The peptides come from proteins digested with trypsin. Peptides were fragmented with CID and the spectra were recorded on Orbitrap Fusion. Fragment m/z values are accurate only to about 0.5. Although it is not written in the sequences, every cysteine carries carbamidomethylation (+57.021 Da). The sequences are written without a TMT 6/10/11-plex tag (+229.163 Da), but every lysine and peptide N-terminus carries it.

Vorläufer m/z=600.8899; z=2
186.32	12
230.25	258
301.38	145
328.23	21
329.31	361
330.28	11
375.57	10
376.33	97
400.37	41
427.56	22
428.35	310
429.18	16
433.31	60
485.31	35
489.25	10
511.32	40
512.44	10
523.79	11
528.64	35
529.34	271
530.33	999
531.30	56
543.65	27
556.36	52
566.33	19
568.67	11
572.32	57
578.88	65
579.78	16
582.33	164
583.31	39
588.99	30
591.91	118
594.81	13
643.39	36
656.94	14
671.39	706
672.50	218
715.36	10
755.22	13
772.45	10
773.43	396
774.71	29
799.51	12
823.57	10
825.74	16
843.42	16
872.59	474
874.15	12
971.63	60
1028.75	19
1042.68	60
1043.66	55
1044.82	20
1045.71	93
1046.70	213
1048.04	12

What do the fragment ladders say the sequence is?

Neutral mass 1199.765 Da (precursor m/z 600.8899, 2+).

y ladder from the C-terminus, baseline water + proton = 19.018:
y1 376.33: +357.31 = K(+229.16)
y2 433.31: +56.98 = G
y3 530.33: +97.02 = P
y5 672.50: +142.17 = perhaps A + A
y6 773.43: +100.93 = T
y7 872.59: +99.16 = V
Gap from the last y ion to MH+: 328.18 = V with the terminal +229.16

Starting from a proton (1.007), the b series reads from the N-terminus:
b1 329.31: +328.30 = V with the terminal +229.16
b2 428.35: +99.04 = V
b3 529.34: +100.99 = T
b5 671.39: +142.05 = perhaps A + A
From the final b ion to the whole peptide (MH+ minus water): 511.37 = an unassigned stretch

The steps fix VVT(142.05 Da)PGK, where a mass stands for residues that they leave open.

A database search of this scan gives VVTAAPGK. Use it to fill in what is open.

AA accounts for the 142.05 gap (calc. 142.074).
Whole peptide: calculated 1199.764 Da, measured 1199.765.

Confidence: 0.99
Assigned peaks:
530.33: y3
671.39: b5
872.59: y7
773.43: y6
329.31: b1
428.35: b2
529.34: b3
672.50: y5
582.33: b4-18
301.38: y4^2 or a1
591.91: p-18^2
376.33: y1
433.31: y2
531.30: y3 13C
400.37: a2
511.32: b3-18
583.31: b4-18 13C
643.39: a5
429.18: b2 13C